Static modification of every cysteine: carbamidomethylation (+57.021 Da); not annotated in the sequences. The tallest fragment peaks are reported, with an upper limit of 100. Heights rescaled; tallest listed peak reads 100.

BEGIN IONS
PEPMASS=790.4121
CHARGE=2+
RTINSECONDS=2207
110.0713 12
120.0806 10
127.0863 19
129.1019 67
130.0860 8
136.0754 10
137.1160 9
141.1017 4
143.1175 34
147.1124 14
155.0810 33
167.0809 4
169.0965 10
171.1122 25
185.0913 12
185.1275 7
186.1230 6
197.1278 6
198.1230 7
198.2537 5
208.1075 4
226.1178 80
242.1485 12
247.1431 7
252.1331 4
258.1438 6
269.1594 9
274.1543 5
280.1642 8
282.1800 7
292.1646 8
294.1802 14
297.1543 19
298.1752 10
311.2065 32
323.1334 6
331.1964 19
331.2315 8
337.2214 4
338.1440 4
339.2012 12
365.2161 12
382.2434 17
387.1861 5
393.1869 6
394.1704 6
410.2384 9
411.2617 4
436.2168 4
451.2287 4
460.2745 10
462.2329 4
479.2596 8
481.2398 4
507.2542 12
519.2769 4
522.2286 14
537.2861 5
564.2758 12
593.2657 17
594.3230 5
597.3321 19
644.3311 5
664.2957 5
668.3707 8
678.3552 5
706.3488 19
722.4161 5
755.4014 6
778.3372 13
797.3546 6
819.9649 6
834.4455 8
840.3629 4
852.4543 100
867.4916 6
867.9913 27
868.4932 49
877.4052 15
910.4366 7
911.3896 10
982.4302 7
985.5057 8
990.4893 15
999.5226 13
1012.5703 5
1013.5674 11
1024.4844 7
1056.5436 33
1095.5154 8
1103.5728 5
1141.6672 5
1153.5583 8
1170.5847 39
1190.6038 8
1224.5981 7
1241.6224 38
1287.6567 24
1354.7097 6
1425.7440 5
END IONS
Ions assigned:
147.1124 y1 +K
331.2315 y3 +AL
460.2745 y4 +E
597.3321 y5 +H
668.3707 y6 +A
755.4014 y7 +S
852.4543 y8 +P
999.5226 y9 +F
1056.5436 y10 +G
1170.5847 y11 +N
1241.6224 y12 +A
1354.7097 y13 +L
1425.7440 y14 +A
155.0810 b2 +GP
226.1178 b3 +A
339.2012 b4 +L
410.2384 b5 +A
129.1019 y1-H2O
130.0860 y1-NH3
834.4455 y8-H2O
1153.5583 y11-NH3
1224.5981 y12-NH3
208.1075 b3-H2O
507.2542 b6-NH3
564.2758 b7-NH3
127.0863 a2
198.1230 a3
311.2065 a4
382.2434 a5
141.1017 internal PA-CO
167.0809 internal PS-H2O
169.0965 internal PA
185.0913 internal PS
185.1275 internal AL
282.1800 internal PAL
338.1440 internal AHE
393.1869 internal PSAH
451.2287 internal HEAL
522.2286 internal PSAHE
593.2657 internal PSAHEA
110.0713 imm(H)
120.0806 imm(F)
Proposed sequence: GPALANGFPSAHEALK (99%)
Bonds covered: 13 of 15; Source protein: Proline and serine-rich protein 2 (PROSER2, Q86WR7); Protein positions: 338-353; Taxon: Homo sapiens; Neutral mass: 1578.810 Da; Order not shown by the fragments: G1-P2, A14-L15

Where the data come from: Sample organism: Homo sapiens. Conditions of this sample: strain: HEK293; material: cells; extract: total proteome; method: SILAC labelling; fraction: 12. Digested with trypsin. The experiment used HCD for fragmentation.